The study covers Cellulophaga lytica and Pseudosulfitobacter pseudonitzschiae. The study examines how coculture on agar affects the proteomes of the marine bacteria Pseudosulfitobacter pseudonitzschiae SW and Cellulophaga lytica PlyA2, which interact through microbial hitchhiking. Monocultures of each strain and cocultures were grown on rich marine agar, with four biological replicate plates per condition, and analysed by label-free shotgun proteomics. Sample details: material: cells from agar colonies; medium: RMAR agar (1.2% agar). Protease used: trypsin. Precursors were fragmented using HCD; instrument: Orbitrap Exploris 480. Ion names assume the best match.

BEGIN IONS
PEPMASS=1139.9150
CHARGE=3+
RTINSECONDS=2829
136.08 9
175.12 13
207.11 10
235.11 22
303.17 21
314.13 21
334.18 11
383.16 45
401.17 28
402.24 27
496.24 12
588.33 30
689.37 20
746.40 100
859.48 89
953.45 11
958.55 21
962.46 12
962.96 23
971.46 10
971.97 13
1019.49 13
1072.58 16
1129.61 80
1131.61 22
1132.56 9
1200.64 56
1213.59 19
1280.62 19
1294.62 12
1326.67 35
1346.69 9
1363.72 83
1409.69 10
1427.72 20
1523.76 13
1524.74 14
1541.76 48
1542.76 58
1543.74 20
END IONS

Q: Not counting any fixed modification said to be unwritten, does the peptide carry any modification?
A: No modification to report.

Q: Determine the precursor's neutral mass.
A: Result 3416.723 Da; calc: (m/z − 1.00728) × 3.

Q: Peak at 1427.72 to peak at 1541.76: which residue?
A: The match is asparagine (N): gap 114.04, residue mass 114.04.

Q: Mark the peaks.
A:
- 175.12: y1
- 303.17: y2
- 402.24: y3
- 588.33: y4
- 689.37: y5
- 746.40: y6
- 859.48: y7
- 958.55: y8
- 1072.58: y9
- 1129.61: y10
- 1200.64: y11
- 1363.72: y12
- 1542.76: y28²⁺
- 235.11: b2
- 334.18: b3
- 1213.59: b11
- 1326.67: b12
- 1427.72: b13
- 1541.76: b14
- 971.46: b18²⁺
- 1346.69: y12-NH3
- 1409.69: b13-H2O
- 1523.76: b14-H2O
- 1524.74: b14-NH3
- 962.46: b18-H2O²⁺
- 962.96: b18-NH3²⁺
- 1019.49: b19-NH3²⁺
- 207.11: a2
- 314.13: PTD internal
- 401.17: PTDS internal
- 136.08: imm(Y)

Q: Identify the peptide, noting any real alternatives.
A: SFVSLDQADHLLTNPTDSIYAGNVIGTWVQR - confident, 99%

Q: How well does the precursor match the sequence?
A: Calculated m/z: 1139.9073; error: +6.8 ppm.

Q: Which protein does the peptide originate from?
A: OsmC family protein (Celly_3134, F0RDZ6, Cellulophaga lytica), residues 220 to 250.

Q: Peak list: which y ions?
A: y1, y2, y3, y4, y5, y6, y7, y8, y9, y10, y11, y12 and y28.

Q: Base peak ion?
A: That's y6 at m/z 746.40, in other words the last 6 residues (GTWVQR), charge 1+.